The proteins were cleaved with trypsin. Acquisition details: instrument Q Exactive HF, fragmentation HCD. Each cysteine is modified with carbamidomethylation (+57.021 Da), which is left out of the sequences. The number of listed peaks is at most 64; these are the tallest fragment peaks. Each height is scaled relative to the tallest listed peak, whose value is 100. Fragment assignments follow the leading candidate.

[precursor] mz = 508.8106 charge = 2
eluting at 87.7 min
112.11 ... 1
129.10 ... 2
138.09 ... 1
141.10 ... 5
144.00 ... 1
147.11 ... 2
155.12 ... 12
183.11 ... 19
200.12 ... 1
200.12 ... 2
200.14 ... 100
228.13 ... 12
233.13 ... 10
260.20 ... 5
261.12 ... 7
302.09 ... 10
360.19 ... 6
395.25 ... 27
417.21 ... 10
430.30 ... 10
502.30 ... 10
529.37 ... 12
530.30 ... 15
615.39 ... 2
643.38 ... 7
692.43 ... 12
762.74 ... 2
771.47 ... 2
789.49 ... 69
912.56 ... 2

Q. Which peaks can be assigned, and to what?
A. 200.14 -> a2+; 789.49 -> y7+; 395.25 -> y7++; 530.30 -> PYVGI internal; 692.43 -> y6+; 529.37 -> y5+; 228.13 -> b2+; 417.21 -> PYVG internal; 430.30 -> y4+; 233.13 -> PY-CO internal; 261.12 -> PY internal; 643.38 -> PYVGIL internal; 360.19 -> PYV internal; 260.20 -> y2+; 147.11 -> y1+; 129.10 -> y1-H2O+

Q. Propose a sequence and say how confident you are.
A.
1) NLPYVGILK	very strong

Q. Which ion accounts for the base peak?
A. The m/z 200.14 peak is a2+, meaning the first 2 residues (NL), charge 1+, minus CO.

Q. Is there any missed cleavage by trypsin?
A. No, none.

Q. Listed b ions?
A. b2.